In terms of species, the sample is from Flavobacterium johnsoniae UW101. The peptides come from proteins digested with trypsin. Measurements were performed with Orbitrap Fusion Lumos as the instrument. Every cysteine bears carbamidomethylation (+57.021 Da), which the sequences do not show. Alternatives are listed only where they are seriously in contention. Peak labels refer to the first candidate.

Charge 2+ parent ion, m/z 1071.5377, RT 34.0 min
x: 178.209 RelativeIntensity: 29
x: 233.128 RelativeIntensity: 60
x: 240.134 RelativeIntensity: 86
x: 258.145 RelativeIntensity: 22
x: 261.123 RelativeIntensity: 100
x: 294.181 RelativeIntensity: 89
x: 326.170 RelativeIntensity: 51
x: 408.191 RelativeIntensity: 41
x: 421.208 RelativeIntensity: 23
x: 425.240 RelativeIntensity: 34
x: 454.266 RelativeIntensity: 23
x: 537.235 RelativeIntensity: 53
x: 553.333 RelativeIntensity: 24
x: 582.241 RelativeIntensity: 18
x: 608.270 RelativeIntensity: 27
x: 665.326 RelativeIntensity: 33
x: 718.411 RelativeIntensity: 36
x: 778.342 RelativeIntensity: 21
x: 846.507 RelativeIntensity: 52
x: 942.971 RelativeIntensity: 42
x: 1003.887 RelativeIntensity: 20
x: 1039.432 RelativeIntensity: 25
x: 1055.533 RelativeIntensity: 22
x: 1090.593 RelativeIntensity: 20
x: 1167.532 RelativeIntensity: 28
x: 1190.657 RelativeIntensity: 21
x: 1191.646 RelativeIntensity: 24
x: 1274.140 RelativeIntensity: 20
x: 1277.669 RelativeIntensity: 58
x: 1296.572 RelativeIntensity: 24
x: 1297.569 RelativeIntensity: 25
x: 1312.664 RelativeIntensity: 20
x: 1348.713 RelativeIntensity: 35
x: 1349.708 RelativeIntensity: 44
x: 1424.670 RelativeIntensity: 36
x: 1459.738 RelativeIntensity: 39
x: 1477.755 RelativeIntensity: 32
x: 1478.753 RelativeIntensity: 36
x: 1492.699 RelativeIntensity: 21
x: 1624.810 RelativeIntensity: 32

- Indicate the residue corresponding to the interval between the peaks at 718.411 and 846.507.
  The gap comes to 128.096. The residue that fits is lysine (K), residue mass 128.095.

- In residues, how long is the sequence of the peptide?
  Peptide length = 19 residues.

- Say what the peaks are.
  233.13 -> internal PY-28 | 240.13 -> b_2-18 | 258.15 -> b_2 | 261.12 -> internal PY | 294.18 -> y_2 | 326.17 -> internal PVE | 408.19 -> internal PYF | 425.24 -> internal PVEV | 454.27 -> internal KPVE | 537.24 -> internal PYFE | 553.33 -> internal PVEVK | 608.27 -> internal PYFEA | 665.33 -> b_5 | 718.41 -> y_6 | 846.51 -> y_7 | 942.97 -> y_17(2+) | 1277.67 -> y_12 | 1296.57 -> b_12 | 1297.57 -> b_12 M+1 | 1348.71 -> y_13 | 1349.71 -> y_13 M+1 | 1424.67 -> b_13 | 1459.74 -> y_14-18 | 1477.76 -> y_14 | 1478.75 -> y_14 M+1 | 1624.81 -> y_15

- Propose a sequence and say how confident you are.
  EKPYFEASTGADKPVEVKF
Conf.: 0.99

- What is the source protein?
  LemA family protein (Fjoh_1891, A5FIP6), residues 176 to 194.

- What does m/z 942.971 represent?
  What appears at m/z 942.971 is y_17(2+), namely the last 17 residues (PYFEASTGADKPVEVKF), charge 2+.

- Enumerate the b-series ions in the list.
  b2, b5, b12 and b13.